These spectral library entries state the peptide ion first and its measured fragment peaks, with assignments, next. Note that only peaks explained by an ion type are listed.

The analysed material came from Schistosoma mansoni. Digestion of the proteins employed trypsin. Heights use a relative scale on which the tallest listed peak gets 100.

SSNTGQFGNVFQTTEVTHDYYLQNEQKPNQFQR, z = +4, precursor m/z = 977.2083
(271.1402 6) [internal GNV] / (319.1395 11) [internal FGN] / (354.1410 4) [internal THD] / (372.1515 5) [b4-H2O] / (447.1891 4) [b5]
(772.3818 5) [y6-NH3] / (789.3984 100) [y6] / (917.4958 21) [y7] / (985.9771 6) [y15(2+)] / (1045.5538 11) [y8]
(1145.5684 8) [y18-H2O(2+)] / (1174.5918 6) [y9] / (1269.5973 9) [y20(2+)] / (1288.6387 26) [y10] / (1320.1216 9) [y21(2+)]
(1320.6219 20) [y21(2+)+i] / (1399.6737 7) [y11-NH3] / (1416.7007 13) [y11] / (1457.6918 8) [y23(2+)] / (1458.1940 15) [y23(2+)+i]
(1529.7990 9) [y12] / (1970.9240 5) [y15] / (2108.0103 19) [y16] / (2209.0254 26) [y17] / (2291.1060 12) [y18-NH3]
(2308.1138 9) [y18] / (2437.1526 15) [y19] / (2750.2705 23) [y22-NH3] / (2767.2927 14) [y22] / (2897.3799 6) [y23-NH3]
Conf.: 99%

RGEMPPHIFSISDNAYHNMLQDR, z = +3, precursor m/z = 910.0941
(201.1230 9) [internal SI] / (214.1554 2) [internal LQ-CO] / (216.0982 3) [internal QD-CO] / (242.1496 2) [internal LQ] / (244.0923 6) [internal QD]
(252.1093 3) [internal HN] / (261.1583 3) [internal IF] / (334.6634 3) [b6(2+)] / (343.1714 9) [b3] / (349.1534 2) [internal NAY]
(418.2065 4) [y3] / (446.2209 3) [a4] / (474.2123 43) [b4] / (531.2858 4) [y4] / (571.2650 27) [b5]
(574.2690 3) [y9(2+)] / (662.3306 10) [y5] / (668.3222 5) [b6] / (759.3578 4) [y6-NH3] / (776.3726 27) [y6]
(777.3773 53) [a7] / (791.3787 5) [b14(2+)] / (805.3770 100) [b7] / (890.4722 10) [a8] / (913.4285 26) [y7]
(918.4664 30) [b8] / (1065.5293 15) [b9] / (1076.4967 18) [y8] / (1134.5483 32) [b10-H2O] / (1147.5363 5) [y9]
(1152.5603 12) [b10] / (1247.6320 4) [b11-H2O] / (1261.5725 20) [y10] / (1376.6047 11) [y11] / (1446.6162 5) [y12-NH3]
(1463.6331 27) [y12] / (1467.6835 4) [b13] / (1576.7274 11) [y13] / (1652.7814 8) [b15] / (1663.7542 11) [y14]
(1810.8086 12) [y15]
Conf.: 99%

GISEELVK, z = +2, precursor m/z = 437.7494
(72.0810 72) [Imm-V] / (84.0446 6) [Imm-E-H2O] / (84.0811 8) [Imm-K-NH3] / (86.0966 86) [Imm-L/I] / (102.0552 3) [Imm-E]
(129.1019 12) [y1-H2O] / (130.0860 6) [y1-NH3] / (143.1177 100) [a2] / (147.1123 34) [y1] / (171.1122 27) [b2]
(173.1281 17) [internal IS-CO] / (183.1122 4) [internal IS-H2O] / (189.0865 5) [internal SE-CO] / (201.1228 9) [internal IS] / (215.1384 6) [internal EL-CO]
(217.0814 14) [internal SE] / (243.1325 3) [internal EL] / (246.1805 8) [y2] / (258.1441 1) [b3] / (259.0915 2) [internal EE]
(328.1141 1) [internal SEE-H2O] / (346.1235 24) [internal SEE] / (359.2648 3) [y3] / (372.1762 2) [internal EEL] / (459.2074 8) [internal ISEE]
(488.3079 3) [y4] / (704.3790 11) [y6]
Conf.: 99%

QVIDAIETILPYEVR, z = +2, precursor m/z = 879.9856
(136.0755 26) [Imm-Y] / (175.1189 39) [y1] / (183.1481 9) [internal LP-CO] / (187.1439 8) [internal TI-CO] / (197.1283 10) [internal TI-H2O]
(200.1395 52) [a2] / (201.1234 20) [internal ID-CO] / (210.1233 19) [b2-H2O] / (211.1440 9) [internal LP] / (215.1387 13) [internal TI]
(228.1337 33) [b2] / (229.1176 32) [internal ID] / (233.1284 8) [internal PY-CO] / (243.1341 6) [internal IE] / (261.1234 9) [internal PY]
(274.1868 36) [y2] / (300.1544 21) [internal IDA] / (323.2067 6) [b3-H2O] / (324.1901 8) [b3-NH3] / (326.1708 13) [internal IET-H2O]
(341.2174 9) [b3] / (344.1831 6) [internal IET] / (390.1647 16) [internal PYE] / (399.2227 6) [internal VIDA] / (438.2338 17) [b4-H2O]
(439.2184 31) [b4-NH3] / (456.2449 7) [b4] / (509.2704 9) [b5-H2O] / (510.2586 20) [b5-NH3] / (527.2816 13) [b5]
(646.3211 23) [y5-NH3] / (663.3469 66) [y5] / (759.4058 7) [y6-NH3] / (776.4269 43) [y6] / (889.5157 21) [y7]
(990.5626 47) [y8] / (1101.5822 13) [y9-H2O] / (1119.6056 100) [y9] / (1232.6920 47) [y10] / (1303.7200 17) [y11]
(1418.7634 39) [y12] / (1531.8496 17) [y13]
Conf.: 99%